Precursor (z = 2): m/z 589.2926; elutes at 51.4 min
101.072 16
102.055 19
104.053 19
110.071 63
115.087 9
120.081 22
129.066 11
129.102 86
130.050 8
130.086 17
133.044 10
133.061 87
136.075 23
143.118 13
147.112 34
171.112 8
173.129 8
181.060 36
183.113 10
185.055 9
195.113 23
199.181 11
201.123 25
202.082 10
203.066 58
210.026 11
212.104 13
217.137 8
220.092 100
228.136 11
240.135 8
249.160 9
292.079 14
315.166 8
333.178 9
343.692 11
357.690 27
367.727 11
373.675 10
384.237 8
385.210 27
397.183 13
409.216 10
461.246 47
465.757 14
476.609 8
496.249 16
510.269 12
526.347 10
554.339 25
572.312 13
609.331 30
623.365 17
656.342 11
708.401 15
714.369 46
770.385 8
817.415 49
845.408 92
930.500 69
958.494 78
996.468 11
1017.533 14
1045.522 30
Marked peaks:
220.092 y2
845.408 b7
133.061 y1
958.494 b8
930.500 a8
203.066 y2-NH3
817.415 a7
714.369 b6
1045.522 b9
357.690 b6++
554.339 b5
104.053 M immonium
101.072 Q immonium
1017.533 a9
228.136 b2
526.347 a5
202.082 y2-H2O
133.044 C(cam) immonium
333.178 y3
315.166 y3-H2O
384.237 b3
ID: VQRAVC[Carbamidomethyl]MLSN
Confidence: 99%
Mods: carbamidomethylation on C6 | Elemental formula: C47H84N16O15S2 | Error: -3.1 ppm | Explained intensity: 50% | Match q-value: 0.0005 | Measured neutral mass: 1176.571 Da

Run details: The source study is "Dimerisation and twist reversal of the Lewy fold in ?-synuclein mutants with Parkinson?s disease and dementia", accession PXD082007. The sample under study is from Homo sapiens. Peptides were produced with trypsin as the protease. Fragmentation = HCD.